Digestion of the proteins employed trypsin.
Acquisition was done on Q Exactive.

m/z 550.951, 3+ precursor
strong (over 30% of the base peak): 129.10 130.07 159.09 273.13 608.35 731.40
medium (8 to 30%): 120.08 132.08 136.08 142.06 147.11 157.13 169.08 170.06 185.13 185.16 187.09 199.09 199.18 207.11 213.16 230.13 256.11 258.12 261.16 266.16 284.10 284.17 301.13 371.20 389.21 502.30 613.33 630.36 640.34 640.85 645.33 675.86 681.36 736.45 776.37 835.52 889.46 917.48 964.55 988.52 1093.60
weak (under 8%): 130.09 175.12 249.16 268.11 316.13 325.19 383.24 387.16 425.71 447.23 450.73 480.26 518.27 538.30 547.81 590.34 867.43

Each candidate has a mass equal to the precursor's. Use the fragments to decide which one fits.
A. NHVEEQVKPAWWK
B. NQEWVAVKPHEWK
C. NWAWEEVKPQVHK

Option C. For the b and y ions, the match counts are 1 for A, 3 for B and 11 for C.

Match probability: 0.98
Peak assignments: 147.11 y1, 284.17 y2, 383.24 y3, 608.35 y5, 736.45 y6, 835.52 y7, 964.55 y8, 1093.60 y9, 640.34 y10++, 675.86 y11++, 301.13 b2, 129.10 y1-H2O, 130.09 y1-NH3, 266.16 y2-H2O, 538.30 y9-H2O++, 284.10 b2-NH3, 273.13 a2, 325.19 PQV internal, 387.16 AWE internal, 159.09 imm W, 640.85 y10++ isotope